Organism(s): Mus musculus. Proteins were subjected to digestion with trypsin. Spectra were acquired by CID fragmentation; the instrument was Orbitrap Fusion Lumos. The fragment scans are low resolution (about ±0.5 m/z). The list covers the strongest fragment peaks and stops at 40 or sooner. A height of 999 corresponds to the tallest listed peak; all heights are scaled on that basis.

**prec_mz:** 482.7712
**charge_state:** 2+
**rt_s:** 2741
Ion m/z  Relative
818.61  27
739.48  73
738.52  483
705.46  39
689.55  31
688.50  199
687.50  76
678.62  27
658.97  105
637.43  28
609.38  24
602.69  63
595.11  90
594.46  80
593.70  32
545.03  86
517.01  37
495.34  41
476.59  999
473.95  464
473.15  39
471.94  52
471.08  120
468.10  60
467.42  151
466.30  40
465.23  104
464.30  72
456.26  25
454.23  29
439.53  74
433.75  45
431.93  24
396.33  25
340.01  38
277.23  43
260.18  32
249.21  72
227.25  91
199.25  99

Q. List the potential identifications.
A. {"LYDVVDIK": "strong, 85%", "anything else": "very weak, 15%"}

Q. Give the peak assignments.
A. 473.95 [precursor-H2O^2], 688.50 [y6], 687.50 [b6-H2O], 249.21 [a2], 277.23 [b2], 705.46 [b6], 260.18 [y2], 689.55 [y6 13C], 818.61 [b7], 456.26 [y4-H2O]

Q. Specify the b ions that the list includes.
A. b2, b6 and b7.

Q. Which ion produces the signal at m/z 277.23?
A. m/z 277.23 is identified as b2, representing the first 2 residues (LY), charge 1+.

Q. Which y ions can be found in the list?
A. y2 and y6.

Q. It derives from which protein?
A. Ganglioside-induced differentiation-associated protein 2 (Gdap2, Q9DBL2), residues 410 to 417.